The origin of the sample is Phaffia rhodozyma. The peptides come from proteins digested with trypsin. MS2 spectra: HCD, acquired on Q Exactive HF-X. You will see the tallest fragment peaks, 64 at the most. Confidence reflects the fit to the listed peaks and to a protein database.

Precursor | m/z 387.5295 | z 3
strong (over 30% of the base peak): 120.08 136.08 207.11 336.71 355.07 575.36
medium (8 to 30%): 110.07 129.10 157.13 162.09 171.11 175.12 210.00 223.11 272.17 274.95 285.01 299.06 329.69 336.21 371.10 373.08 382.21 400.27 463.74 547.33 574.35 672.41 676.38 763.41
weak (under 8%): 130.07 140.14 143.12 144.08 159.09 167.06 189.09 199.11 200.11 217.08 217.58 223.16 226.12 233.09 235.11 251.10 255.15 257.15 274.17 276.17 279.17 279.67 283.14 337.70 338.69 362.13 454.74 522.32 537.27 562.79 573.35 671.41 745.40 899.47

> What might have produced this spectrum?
{"SFYSEFKPR": "99%"}

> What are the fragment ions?
120.08	imm. F
136.08	imm. Y
175.12	y1
189.09	SE-CO internal
207.11	a2
217.08	SE internal
223.11	YS-CO internal
233.09	YS-H2O internal
235.11	b2
251.10	YS internal
255.15	y2-NH3
272.17	y2
274.17	y4 2+
276.17	FK internal
329.69	y5-H2O 2+
338.69	y5 2+
382.21	y6 2+
400.27	y3
454.74	y7-H2O 2+
463.74	y7 2+
537.27	y8 2+
547.33	y4
676.38	y5
745.40	y6-H2O
763.41	y6

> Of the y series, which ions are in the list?
y1, y2, y3, y4, y5, y6, y7 and y8.

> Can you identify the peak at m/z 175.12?
m/z 175.12 is due to y1, that is, the last residue (R), charge 1+.

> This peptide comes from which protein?
Translocon-associated complex TRAP, alpha subunit (A0A0F7SPK9), residues 84 to 92.

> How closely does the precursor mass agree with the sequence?
The deviation from the calculated m/z of 387.5293 is +0.4 ppm.